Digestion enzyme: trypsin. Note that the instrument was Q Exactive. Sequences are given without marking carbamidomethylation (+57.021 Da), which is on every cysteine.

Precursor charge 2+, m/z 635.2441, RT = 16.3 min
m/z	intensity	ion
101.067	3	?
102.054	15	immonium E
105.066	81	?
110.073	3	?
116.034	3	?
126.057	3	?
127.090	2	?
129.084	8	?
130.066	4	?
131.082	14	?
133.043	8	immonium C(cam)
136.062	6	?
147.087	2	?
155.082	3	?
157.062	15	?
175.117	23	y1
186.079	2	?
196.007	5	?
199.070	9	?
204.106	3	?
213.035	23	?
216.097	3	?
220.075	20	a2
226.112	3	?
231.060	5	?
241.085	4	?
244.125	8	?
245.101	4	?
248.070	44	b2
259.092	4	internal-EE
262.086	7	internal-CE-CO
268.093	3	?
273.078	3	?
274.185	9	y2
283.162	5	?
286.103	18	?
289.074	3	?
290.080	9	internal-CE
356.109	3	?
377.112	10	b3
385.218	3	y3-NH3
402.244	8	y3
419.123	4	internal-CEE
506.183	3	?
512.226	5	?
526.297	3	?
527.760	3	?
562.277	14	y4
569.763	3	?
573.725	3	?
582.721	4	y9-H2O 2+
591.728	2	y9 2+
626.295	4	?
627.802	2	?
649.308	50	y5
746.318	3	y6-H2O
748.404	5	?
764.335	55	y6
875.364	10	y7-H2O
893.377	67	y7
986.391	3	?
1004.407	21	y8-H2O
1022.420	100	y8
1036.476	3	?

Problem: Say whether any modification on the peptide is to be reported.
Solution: No modifications to list.

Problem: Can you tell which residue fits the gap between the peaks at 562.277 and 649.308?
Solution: Taking the difference yields 87.031, in agreement with serine (S), residue mass 87.032.

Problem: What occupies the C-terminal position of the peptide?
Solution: That is arginine (R).

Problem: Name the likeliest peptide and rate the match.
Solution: SCEEDSCQVR (prob. 0.99)